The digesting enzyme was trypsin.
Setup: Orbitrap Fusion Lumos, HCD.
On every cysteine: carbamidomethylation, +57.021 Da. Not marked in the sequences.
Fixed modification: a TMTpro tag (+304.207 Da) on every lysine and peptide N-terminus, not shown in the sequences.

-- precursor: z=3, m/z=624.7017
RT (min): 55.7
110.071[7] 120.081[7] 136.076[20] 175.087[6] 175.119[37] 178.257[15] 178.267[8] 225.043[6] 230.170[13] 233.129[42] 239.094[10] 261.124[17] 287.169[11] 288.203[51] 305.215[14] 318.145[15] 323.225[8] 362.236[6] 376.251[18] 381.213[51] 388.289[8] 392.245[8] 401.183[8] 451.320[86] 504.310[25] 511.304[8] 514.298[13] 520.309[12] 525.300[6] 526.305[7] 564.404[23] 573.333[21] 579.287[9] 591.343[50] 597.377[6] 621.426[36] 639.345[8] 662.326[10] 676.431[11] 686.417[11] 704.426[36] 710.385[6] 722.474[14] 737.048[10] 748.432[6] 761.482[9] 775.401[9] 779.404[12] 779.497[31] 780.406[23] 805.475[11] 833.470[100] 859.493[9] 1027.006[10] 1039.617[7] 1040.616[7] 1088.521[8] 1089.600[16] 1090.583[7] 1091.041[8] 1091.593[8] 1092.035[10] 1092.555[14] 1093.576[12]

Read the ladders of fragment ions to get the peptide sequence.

Given a precursor m/z of 624.7017 and a charge of 3+, the neutral mass equals 1871.083 Da.

y series, C-terminal residue first, counted from water plus a proton (19.018):
y1 451.320: +432.302 = K(+304.21)
y2 564.404: +113.084 = L/I
y3 621.426: +57.022 = G
y4 722.474: +101.048 = T
y5 779.497: +57.023 = G
y7 1039.617: +260.120 = possibly L/I + M(+15.99), or P + Y (order not shown)
MH+ - last y ion: 832.47 = unidentified residues

b ions, from the N-terminus, starting at a proton (1.007):
b1 376.251: +375.244 = A with the terminal +304.21
b2 504.310: +128.059 = Q
b3 591.343: +87.033 = S
b4 704.426: +113.083 = L/I
b5 833.470: +129.044 = E
b7 1093.576: +260.106 = possibly L/I + M(+15.99), or P + Y (order not shown)

So far the sequence reads AQSLE{260.106}GTGLK, with masses in place of the unread parts. L stands for leucine or isoleucine, which have the same mass.

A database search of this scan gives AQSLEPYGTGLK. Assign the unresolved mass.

PY accounts for the 260.106 gap (calc. 260.116).
The whole peptide comes to 1871.065 Da, against 1871.083 measured.

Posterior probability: 90%
Fragment annotation:
- y1, 451.320
- y2, 564.404
- y3, 621.426
- y4, 722.474
- y5, 779.497
- y7, 1039.617
- y7++, 520.309
- b1, 376.251
- b2, 504.310
- b3, 591.343
- b4, 704.426
- b5, 833.470
- b7, 1093.576
- y5-H2O, 761.482
- y7-H2O++, 511.304
- b3-H2O, 573.333
- b4-H2O, 686.417
- a4, 676.431
- a5, 805.475
- PY-CO internal, 233.129
- PY internal, 261.124
- PYG internal, 318.145
- Y immonium, 136.076
- intact tag, 305.215
- y7 isotope, 1040.616